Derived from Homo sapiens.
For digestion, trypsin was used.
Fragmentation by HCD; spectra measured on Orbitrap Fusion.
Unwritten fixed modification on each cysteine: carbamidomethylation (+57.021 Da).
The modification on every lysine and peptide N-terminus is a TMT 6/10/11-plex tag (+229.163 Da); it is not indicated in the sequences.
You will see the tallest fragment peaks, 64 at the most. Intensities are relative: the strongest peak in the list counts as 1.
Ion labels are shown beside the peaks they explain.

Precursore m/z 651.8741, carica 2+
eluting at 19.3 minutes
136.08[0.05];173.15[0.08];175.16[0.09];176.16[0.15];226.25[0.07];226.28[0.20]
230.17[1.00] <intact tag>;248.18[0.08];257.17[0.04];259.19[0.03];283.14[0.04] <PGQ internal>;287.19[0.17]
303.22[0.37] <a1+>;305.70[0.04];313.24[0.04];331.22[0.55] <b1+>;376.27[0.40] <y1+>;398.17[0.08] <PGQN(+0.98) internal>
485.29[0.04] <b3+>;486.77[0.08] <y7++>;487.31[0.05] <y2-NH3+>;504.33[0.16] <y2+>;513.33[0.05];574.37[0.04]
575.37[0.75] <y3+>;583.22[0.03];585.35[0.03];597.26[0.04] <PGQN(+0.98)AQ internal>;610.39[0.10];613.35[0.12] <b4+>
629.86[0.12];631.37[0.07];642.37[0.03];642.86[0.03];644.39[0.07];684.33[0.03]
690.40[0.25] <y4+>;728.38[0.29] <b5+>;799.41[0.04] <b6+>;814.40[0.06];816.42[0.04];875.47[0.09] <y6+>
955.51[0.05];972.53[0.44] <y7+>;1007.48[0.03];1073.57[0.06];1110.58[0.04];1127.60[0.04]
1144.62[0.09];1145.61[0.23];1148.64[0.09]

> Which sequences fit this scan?
TPGQN(+0.98)AQK
Assignment confidence: near certain, 99%

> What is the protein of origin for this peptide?
Eukaryotic translation initiation factor 4 gamma 2 (EIF4G2, P78344), residues 42 to 49.

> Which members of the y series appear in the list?
y1, y2, y3, y4, y6 and y7.

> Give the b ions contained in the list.
b1, b3, b4, b5 and b6.

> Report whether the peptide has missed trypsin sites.
Missed cleavages: none.